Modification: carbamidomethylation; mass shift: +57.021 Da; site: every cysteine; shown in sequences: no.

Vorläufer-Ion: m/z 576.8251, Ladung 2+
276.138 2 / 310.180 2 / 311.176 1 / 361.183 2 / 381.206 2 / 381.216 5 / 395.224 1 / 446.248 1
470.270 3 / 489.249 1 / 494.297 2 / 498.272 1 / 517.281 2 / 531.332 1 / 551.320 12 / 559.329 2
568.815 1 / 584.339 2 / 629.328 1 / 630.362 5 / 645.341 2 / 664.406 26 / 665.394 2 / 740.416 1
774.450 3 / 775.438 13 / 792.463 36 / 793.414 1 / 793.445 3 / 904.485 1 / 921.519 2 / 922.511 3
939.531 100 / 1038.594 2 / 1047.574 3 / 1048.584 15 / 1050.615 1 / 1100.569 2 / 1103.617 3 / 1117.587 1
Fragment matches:
310.180	y2+ +YK
381.216	y3+ +A
494.297	y4+ +L
551.320	y5+ +G
664.406	y6+ +I
792.463	y7+ +Q
939.531	y8+ +F
470.270	y8++
1038.594	y9+ +V
361.183	b3+ +NVF
489.249	b4+ +Q
775.438	y7-NH3+
922.511	y8-NH3+
Best match: NVFQIGLAYK - very high
Modifications: none
Chemical formula: C55H85N13O14
Calculated mass: 1151.6339 Da
Error: +1.5 ppm
Intensity explained: 77%
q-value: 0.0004
Measured neutral mass: 1151.636 Da
Termini: one end was not made by the enzyme
Order not fixed by the main ion series: Y9-K10

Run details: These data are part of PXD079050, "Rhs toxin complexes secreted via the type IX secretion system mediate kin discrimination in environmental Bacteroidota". Source organism: Chryseobacterium nematophagum. The sample: material: culture supernatant (secreted proteins); time: overnight culture; extract: TCA precipitation. Protease: trypsin. Analysis was carried out on timsTOF HT.